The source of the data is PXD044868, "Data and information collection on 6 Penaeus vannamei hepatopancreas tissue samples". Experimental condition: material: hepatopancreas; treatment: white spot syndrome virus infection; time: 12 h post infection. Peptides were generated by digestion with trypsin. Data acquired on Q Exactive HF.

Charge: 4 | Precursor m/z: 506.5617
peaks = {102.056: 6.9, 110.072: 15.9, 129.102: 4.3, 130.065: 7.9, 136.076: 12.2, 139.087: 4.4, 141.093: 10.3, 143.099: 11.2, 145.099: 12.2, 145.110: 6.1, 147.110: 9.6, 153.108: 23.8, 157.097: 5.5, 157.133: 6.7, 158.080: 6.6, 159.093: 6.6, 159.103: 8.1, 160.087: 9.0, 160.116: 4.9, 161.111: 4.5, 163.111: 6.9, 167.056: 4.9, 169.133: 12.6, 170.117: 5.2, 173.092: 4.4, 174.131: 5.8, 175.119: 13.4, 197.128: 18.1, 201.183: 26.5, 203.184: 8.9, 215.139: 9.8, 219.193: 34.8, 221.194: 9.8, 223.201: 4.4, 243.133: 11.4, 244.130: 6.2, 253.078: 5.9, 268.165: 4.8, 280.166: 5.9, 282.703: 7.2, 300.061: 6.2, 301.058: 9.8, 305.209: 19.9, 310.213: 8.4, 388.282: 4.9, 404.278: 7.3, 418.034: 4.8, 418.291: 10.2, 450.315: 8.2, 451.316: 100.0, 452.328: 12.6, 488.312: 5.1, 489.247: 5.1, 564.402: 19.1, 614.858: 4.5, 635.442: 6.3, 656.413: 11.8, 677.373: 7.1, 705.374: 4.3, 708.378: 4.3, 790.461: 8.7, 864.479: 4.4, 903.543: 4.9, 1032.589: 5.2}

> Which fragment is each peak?
451.316 → y1
564.402 → y2
282.703 → y2^2
635.442 → y3
243.133 → b2
790.461 → b4
903.543 → b5
1032.589 → b6
614.858 → b8-H2O^2
215.139 → a2
244.130 → int(TAA)
677.373 → int(EDK[+304.2054])
102.056 → imm(E)

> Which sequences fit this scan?
LEDK[+304.2054]LELTAAAIK[+304.2054]
Probability: 99%
Alternative assignments: none

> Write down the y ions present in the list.
y1, y2 and y3.

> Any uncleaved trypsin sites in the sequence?
The missed-cleavage count is 1, with no cut after K4.

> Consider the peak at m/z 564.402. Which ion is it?
That peak, m/z 564.402, is y2: the last 2 residues (IK), charge 1+.